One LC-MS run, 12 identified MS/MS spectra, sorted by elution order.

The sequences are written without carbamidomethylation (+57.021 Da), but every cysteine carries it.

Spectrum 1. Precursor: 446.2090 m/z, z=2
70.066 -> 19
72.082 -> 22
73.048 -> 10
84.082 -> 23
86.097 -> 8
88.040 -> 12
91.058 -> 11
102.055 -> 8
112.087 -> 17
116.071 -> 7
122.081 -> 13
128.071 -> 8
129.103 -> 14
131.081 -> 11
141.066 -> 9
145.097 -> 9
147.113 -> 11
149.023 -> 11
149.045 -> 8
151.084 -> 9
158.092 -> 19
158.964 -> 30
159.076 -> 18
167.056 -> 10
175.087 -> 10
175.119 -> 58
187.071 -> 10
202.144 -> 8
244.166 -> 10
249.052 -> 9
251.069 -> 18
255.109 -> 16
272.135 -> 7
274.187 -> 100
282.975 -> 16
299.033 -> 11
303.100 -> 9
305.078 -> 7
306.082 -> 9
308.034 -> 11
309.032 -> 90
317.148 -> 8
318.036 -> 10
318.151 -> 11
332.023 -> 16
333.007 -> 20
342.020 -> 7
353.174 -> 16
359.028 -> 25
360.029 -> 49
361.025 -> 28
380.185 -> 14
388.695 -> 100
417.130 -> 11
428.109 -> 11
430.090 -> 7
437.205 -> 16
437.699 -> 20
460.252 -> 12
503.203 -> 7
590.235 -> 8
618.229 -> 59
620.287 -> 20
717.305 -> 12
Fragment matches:
175.119,y1 +R
274.187,y2 +V
460.252,y4 +GE
620.287,y5 +C
388.695,y6^2 +R
272.135,b2 +DR
618.229,b5 +CGE
717.305,b6 +V
158.092,y1-NH3
380.185,y6-NH3^2
255.109,b2-NH3
88.040,a1
590.235,a5
437.205,prec-H2O^2
437.699,prec-NH3^2
159.076,internal GE-CO
187.071,internal GE
503.203,internal RCGE
72.082,V immonium
102.055,E immonium
112.087,R-NH3 immonium
Sequences that fit:
- DRCGEVR (95%)

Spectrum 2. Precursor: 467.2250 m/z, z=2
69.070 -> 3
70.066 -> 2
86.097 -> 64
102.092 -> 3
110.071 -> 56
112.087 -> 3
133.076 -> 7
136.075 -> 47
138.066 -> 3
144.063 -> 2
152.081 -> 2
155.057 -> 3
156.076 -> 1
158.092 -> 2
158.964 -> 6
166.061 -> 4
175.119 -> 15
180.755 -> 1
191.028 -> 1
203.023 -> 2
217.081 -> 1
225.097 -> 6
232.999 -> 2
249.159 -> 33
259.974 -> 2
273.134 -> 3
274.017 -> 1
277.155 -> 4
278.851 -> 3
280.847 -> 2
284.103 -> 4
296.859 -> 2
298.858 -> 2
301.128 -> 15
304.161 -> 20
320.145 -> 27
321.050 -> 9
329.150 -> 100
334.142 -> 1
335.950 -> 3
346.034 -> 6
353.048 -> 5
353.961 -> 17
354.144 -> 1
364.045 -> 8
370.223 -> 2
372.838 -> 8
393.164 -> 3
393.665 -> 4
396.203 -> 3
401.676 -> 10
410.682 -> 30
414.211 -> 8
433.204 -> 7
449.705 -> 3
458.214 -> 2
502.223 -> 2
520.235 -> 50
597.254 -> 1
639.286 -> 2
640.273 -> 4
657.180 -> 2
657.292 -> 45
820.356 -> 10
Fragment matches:
175.119,y1 +R
304.161,y2 +E
433.204,y3 +E
520.235,y4 +S
657.292,y5 +H
329.150,y5^2
820.356,y6 +Y
410.682,y6^2
277.155,b2 +IY
414.211,b3 +H
158.092,y1-NH3
502.223,y4-H2O
639.286,y5-H2O
640.273,y5-NH3
320.145,y5-H2O^2
401.676,y6-H2O^2
396.203,b3-H2O
249.159,a2
458.214,prec-H2O^2
217.081,internal SE
225.097,internal HS
273.134,internal YH-CO
301.128,internal YH
86.097,L/I immonium
110.071,H immonium
112.087,R-NH3 immonium
136.075,Y immonium
Sequences that fit:
- IYHSEER (99%)

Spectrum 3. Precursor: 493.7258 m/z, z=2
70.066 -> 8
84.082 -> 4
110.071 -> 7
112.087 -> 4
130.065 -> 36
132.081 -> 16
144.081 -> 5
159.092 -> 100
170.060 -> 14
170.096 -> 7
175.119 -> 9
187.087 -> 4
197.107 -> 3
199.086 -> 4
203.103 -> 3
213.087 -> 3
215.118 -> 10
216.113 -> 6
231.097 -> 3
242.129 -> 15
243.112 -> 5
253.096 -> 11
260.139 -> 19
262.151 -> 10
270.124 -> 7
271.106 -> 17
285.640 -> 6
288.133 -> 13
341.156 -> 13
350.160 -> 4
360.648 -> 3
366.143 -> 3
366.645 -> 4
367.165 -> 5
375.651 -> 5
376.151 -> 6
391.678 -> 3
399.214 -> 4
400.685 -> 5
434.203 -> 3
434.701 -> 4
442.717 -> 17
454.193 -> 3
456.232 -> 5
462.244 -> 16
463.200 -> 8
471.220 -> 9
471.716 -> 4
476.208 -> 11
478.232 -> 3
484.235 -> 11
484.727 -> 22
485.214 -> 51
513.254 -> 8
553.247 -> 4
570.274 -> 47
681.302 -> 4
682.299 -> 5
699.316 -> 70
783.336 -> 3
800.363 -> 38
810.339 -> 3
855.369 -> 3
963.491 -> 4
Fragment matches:
175.119,y1 +R
262.151,y2 +S
399.214,y3 +H
456.232,y4 +G
513.254,y5 +G
570.274,y6 +G
285.640,y6^2
699.316,y7 +E
350.160,y7^2
800.363,y8 +T
400.685,y8^2
288.133,b2 +WT
553.247,y6-NH3
681.302,y7-H2O
341.156,y7-H2O^2
783.336,y8-NH3
391.678,y8-H2O^2
270.124,b2-H2O
260.139,a2
485.214,prec-NH3^2
203.103,internal TE-CO
213.087,internal TE-H2O
231.097,internal TE
110.071,H immonium
112.087,R-NH3 immonium
159.092,W immonium
Sequences that fit:
- WTEGGGHSR (99%)

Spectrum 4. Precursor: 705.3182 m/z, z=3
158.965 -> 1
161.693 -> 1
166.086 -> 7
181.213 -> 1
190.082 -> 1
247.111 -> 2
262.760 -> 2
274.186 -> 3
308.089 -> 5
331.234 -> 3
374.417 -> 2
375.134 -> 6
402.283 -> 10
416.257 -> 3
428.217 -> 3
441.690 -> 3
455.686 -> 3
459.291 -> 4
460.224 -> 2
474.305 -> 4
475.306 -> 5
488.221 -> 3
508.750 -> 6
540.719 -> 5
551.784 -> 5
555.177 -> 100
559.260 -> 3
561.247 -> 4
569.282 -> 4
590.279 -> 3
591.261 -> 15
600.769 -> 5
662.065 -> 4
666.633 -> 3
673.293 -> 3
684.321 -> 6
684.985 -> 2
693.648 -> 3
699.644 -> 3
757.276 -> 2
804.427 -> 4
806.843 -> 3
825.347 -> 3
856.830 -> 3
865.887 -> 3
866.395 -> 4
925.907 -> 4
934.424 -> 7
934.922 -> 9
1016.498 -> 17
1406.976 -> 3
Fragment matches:
402.283,y3 +VRK
804.427,y7
460.224,y8^2 +D
1016.498,y9 +P
508.750,y9^2
865.887,y15^2
934.424,y16^2 +H
247.111,b2 +VM[Oxidation]
455.686,b7^2
856.830,b15^2
806.843,y14-NH3^2
925.907,y16-NH3^2
540.719,b9-H2O^2
699.644,prec-NH3^3
866.395,y15^2+i
934.922,y16^2+i
Sequences that fit:
- VM[Oxidation]HTQCHSTPDSAEDVRK (90%)

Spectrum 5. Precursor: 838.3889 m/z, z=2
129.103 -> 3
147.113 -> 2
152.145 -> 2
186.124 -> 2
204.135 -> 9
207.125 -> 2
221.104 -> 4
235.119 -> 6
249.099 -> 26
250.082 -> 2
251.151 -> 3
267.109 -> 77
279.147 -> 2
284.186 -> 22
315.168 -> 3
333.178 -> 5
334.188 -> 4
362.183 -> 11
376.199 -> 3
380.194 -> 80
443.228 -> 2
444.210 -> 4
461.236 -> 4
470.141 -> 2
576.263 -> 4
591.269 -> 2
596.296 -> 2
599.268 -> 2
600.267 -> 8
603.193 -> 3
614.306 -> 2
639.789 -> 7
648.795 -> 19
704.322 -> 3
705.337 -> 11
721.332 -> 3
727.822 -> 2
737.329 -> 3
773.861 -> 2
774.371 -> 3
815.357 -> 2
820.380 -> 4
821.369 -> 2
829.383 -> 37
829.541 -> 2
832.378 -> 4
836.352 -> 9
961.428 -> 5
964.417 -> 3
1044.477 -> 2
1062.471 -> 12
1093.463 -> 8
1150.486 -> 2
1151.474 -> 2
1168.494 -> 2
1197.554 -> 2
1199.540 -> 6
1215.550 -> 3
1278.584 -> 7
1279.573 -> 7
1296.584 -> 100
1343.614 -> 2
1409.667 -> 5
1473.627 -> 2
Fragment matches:
147.113,y1 +K
204.135,y2 +G
333.178,y3 +E
461.236,y4 +Q
576.263,y5 +D
704.322,y6 +Q
832.378,y7 +Q
961.428,y8 +E
1062.471,y9 +T
1199.540,y10 +H
600.267,y10^2
1296.584,y11 +P
648.795,y11^2
1409.667,y12 +I
705.337,y12^2
773.861,y13^2 +H
267.109,b2 +EH
380.194,b3 +I
614.306,b5 +PH
1215.550,b10
129.103,y1-H2O
186.124,y2-H2O
315.168,y3-H2O
443.228,y4-H2O
444.210,y4-NH3
815.357,y7-NH3
591.269,y10-H2O^2
1278.584,y11-H2O
639.789,y11-H2O^2
249.099,b2-H2O
362.183,b3-H2O
596.296,b5-H2O
599.268,b10-H2O^2
727.822,b12-H2O^2
829.383,prec-H2O^2
207.125,internal PH-CO
235.119,internal PH
251.151,internal HI
721.332,internal PHTEQQ
Sequences that fit:
- EHIPHTEQQDQEGK (99%)

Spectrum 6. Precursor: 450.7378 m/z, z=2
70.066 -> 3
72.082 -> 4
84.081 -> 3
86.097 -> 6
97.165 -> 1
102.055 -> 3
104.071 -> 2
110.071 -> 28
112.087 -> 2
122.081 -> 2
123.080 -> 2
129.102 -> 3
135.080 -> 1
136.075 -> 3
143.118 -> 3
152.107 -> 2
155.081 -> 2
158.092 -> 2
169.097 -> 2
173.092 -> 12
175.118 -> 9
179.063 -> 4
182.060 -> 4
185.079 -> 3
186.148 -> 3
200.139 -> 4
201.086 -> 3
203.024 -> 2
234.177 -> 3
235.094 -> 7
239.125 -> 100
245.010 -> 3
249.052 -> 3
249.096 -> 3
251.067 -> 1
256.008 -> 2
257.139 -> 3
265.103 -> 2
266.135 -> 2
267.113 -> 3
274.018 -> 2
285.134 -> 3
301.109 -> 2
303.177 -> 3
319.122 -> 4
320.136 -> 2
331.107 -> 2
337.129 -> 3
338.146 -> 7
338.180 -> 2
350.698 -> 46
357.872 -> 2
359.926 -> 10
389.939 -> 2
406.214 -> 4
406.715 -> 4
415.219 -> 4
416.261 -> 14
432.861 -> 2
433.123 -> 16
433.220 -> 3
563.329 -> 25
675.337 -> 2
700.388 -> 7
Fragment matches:
175.118,y1 +R
303.177,y2 +Q
416.261,y3 +L
563.329,y4 +F
700.388,y5 +H
350.698,y5^2
415.219,y6^2 +E
201.086,b2 +AE
338.146,b3 +H
158.092,y1-NH3
406.214,y6-H2O^2
320.136,b3-H2O
173.092,a2
257.139,internal HF-CO
285.134,internal HF
86.097,L/I immonium
102.055,E immonium
110.071,H immonium
112.087,R-NH3 immonium
Sequences that fit:
- AEHFLQR (99%)

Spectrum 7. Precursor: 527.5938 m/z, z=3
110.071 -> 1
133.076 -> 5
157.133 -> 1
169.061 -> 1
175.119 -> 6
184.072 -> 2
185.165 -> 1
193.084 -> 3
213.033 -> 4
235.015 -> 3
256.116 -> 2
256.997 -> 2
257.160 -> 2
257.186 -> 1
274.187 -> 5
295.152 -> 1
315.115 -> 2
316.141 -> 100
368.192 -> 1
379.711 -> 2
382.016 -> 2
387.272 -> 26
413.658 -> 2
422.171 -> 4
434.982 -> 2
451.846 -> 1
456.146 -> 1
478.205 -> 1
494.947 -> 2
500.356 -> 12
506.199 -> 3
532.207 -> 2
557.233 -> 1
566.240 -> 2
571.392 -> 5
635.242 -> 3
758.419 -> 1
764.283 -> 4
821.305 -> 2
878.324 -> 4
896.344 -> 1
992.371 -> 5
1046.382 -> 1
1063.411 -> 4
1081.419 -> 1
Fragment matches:
175.119,y1 +R
274.187,y2 +V
387.272,y3 +L
500.356,y4 +I
571.392,y5 +A
896.344,b9
1081.419,b11 +NA
257.160,y2-NH3
169.061,b2-H2O
506.199,b5-H2O
635.242,b6-H2O
764.283,b7-H2O
821.305,b8-H2O
878.324,b9-H2O
992.371,b10-H2O
1063.411,b11-H2O
532.207,b11-H2O^2
110.071,H immonium
Sequences that fit:
- EGAEHEEGGNAILVR (90%)

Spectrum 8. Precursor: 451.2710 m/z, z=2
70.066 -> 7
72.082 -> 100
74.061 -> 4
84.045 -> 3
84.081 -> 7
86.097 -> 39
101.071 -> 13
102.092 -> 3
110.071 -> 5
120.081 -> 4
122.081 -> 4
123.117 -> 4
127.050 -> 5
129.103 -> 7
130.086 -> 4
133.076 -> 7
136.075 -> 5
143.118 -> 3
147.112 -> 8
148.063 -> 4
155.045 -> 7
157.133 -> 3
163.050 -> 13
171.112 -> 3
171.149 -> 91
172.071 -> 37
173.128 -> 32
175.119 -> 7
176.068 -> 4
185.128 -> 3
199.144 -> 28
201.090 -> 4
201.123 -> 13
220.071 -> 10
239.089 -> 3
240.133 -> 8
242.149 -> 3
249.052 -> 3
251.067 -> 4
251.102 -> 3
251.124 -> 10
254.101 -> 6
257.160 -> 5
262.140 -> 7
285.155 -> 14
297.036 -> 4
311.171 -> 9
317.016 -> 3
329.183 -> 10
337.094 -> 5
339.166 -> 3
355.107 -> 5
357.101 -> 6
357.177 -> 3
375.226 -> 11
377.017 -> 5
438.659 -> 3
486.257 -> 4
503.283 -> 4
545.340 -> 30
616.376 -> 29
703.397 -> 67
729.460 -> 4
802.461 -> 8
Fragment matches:
147.112,y1 +K
262.140,y2 +D
375.226,y3 +L
503.283,y4 +Q
616.376,y5 +L
703.397,y6 +S
802.461,y7 +V
199.144,b2 +VV
129.103,y1-H2O
130.086,y1-NH3
486.257,y4-NH3
171.149,a2
173.128,internal SL-CO
201.123,internal SL
242.149,internal LQ
311.171,internal SLQ-H2O
329.183,internal SLQ
357.177,internal QLD
72.082,V immonium
84.045,Q-NH3 immonium
84.081,K-NH3 immonium
86.097,L/I immonium
101.071,Q immonium
Sequences that fit:
- VVSLQLDK (99%)

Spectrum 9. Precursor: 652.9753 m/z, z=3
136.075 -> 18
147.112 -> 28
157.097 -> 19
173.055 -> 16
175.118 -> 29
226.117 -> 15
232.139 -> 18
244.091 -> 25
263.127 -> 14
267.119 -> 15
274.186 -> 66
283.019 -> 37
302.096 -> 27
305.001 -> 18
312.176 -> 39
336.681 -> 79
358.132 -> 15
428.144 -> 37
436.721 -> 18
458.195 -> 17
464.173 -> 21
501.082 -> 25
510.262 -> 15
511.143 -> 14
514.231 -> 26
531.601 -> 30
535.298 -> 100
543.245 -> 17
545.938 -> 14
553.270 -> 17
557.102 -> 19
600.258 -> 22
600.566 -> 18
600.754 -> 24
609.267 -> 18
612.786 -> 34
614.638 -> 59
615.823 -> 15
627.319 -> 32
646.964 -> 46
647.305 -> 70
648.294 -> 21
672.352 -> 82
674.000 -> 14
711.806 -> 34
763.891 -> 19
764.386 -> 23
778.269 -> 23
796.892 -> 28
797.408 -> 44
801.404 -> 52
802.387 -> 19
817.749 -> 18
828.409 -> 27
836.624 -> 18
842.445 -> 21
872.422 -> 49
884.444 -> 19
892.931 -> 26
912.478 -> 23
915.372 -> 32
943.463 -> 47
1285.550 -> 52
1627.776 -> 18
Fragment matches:
175.118,y1 +R
274.186,y2 +V
535.298,y5 +GFG
672.352,y6 +H
336.681,y6^2
801.404,y7 +E
872.422,y8 +A
436.721,y8^2
943.463,y9 +A
763.891,y14^2
828.409,y15^2 +E
892.931,y16^2 +E
173.055,b2 +DG
302.096,b3 +E
915.372,b8
458.195,b8^2
543.245,b10^2 +VA
1285.550,b12 +AE
711.806,b13^2 +H
646.964,prec-H2O^3
647.305,prec-NH3^3
157.097,internal GV
764.386,y14^2+i
Sequences that fit:
- DGEEEARQVAAEHGFGVR (99%)

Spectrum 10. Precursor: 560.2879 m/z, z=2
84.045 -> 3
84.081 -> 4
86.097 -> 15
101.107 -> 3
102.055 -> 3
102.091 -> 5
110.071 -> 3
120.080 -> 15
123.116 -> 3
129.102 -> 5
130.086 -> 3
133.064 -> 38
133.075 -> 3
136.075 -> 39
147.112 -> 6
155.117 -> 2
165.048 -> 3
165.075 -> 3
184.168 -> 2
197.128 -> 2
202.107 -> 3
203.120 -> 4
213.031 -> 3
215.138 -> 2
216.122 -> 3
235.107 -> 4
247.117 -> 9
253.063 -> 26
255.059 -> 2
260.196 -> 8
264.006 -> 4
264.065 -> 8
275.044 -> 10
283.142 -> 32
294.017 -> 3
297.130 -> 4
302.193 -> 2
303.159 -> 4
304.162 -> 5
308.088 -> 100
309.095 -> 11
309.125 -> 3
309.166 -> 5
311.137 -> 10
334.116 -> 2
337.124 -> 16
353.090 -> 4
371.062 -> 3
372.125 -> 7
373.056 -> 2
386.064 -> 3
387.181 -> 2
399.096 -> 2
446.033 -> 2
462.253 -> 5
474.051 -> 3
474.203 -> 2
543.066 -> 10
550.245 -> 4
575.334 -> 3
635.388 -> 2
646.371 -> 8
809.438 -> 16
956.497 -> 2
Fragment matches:
147.112,y1 +K
260.196,y2 +I
462.253,y4 +SD
575.334,y5 +I
646.371,y6 +A
809.438,y7 +Y
956.497,y8 +F
311.137,b2 +YF
474.203,b3 +Y
129.102,y1-H2O
130.086,y1-NH3
283.142,a2
84.081,K-NH3 immonium
86.097,L/I immonium
101.107,K immonium
120.080,F immonium
136.075,Y immonium
Sequences that fit:
- YFYAISDIK (99%)

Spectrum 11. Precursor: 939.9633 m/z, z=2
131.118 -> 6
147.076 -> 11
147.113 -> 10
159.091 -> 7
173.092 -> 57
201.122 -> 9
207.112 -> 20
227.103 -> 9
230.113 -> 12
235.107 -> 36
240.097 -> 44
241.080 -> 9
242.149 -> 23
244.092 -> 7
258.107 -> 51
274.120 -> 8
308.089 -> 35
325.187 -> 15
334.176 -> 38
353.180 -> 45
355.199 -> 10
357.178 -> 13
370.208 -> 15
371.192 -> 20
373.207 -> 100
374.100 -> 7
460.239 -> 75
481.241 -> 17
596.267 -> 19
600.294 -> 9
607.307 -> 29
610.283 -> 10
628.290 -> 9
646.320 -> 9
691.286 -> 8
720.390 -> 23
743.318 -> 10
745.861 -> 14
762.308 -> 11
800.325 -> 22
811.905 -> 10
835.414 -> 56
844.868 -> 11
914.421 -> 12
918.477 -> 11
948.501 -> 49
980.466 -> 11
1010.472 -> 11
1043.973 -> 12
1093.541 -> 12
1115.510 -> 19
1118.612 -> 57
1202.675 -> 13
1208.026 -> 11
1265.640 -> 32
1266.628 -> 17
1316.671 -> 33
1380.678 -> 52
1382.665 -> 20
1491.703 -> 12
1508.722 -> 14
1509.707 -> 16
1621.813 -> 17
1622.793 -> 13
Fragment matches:
147.113,y1 +K
373.207,y3 +PE
460.239,y4 +S
607.307,y5 +F
720.390,y6 +L
835.414,y7 +D
948.501,y8 +I
1118.612,y10 +GL
1265.640,y11 +M[Oxidation]
1380.678,y12 +D
1508.722,y13 +Q
1621.813,y14 +L
258.107,b2 +EQ
371.192,b3 +L
355.199,y3-H2O
1316.671,y12-CH4SO
1491.703,y13-NH3
745.861,y13-H2O^2
240.097,b2-H2O
241.080,b2-NH3
353.180,b3-H2O
481.241,b4-H2O
596.267,b5-H2O
800.325,b7-H2O
230.113,a2
207.112,internal FS-CO
227.103,internal PE
235.107,internal FS
242.149,internal QL
244.092,internal QD
357.178,internal LQD
370.208,internal QLQ
Sequences that fit:
- EQLQDM[Oxidation]GLIDLFSPEK (99%)

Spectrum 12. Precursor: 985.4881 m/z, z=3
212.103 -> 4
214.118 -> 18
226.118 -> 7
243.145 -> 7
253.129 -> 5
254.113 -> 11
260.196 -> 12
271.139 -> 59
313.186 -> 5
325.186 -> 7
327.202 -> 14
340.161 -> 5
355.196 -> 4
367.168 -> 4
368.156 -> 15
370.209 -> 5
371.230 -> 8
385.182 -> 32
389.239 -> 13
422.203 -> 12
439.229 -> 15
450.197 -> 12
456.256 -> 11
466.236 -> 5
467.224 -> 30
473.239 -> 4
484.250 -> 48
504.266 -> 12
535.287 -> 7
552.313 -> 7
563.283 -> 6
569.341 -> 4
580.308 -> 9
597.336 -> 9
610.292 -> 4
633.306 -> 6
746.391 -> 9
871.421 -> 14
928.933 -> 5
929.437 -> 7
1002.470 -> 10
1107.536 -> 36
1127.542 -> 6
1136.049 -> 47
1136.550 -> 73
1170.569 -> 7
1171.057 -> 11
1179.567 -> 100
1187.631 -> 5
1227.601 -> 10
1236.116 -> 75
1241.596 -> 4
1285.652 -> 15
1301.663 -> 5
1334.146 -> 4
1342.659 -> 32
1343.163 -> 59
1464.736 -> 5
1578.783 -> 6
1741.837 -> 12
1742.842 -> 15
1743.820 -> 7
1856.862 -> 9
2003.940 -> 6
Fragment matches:
260.196,y2 +IK
389.239,y3 +E
504.266,y4 +D
633.306,y5 +E
746.391,y6 +I
1187.631,y10
1301.663,y11 +N
1464.736,y12 +Y
1578.783,y13 +N
1741.837,y14 +Y
871.421,y14^2
1856.862,y15 +D
928.933,y15^2
2003.940,y16 +F
1002.470,y16^2
1107.536,y18^2 +PI
1136.049,y19^2 +G
1179.567,y20^2 +S
1236.116,y21^2 +I
1285.652,y22^2 +V
1342.659,y23^2 +N
271.139,b3 +NGV
385.182,b4 +N
484.250,b5 +V
597.336,b6 +I
371.230,y3-H2O
422.203,y7-H2O^2
1127.542,y19-NH3^2
1170.569,y20-H2O^2
1171.057,y20-NH3^2
1227.601,y21-NH3^2
1334.146,y23-NH3^2
253.129,b3-H2O
254.113,b3-NH3
367.168,b4-H2O
368.156,b4-NH3
466.236,b5-H2O
467.224,b5-NH3
580.308,b6-NH3
243.145,a3
456.256,a5
569.341,a6
214.118,internal VN
313.186,internal VNV
327.202,internal NVI
355.196,internal ISGP
370.209,internal GVNV
473.239,internal PIFD
929.437,y15^2+i
1136.550,y19^2+i
1343.163,y23^2+i
1742.842,y14+i
Sequences that fit:
- NGVNVISGPIFDYNYNGLRDIEDEIK (99%)

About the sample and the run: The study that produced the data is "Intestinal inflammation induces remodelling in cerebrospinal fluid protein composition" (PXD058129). The sample was sourced from Mus musculus. CSF (20 µL) enriched with PreOmics ENRICH-iST kit, trypsin digestion, desalting; EASY-nLC 1000 C18 column, 100 min gradient, Q Exactive data-dependent acquisition, label-free. Conditions of this sample: material: cerebrospinal fluid; extract: ENRICH-iST bead enrichment. Protease: trypsin. Tandem mass spectra were obtained on Q Exactive.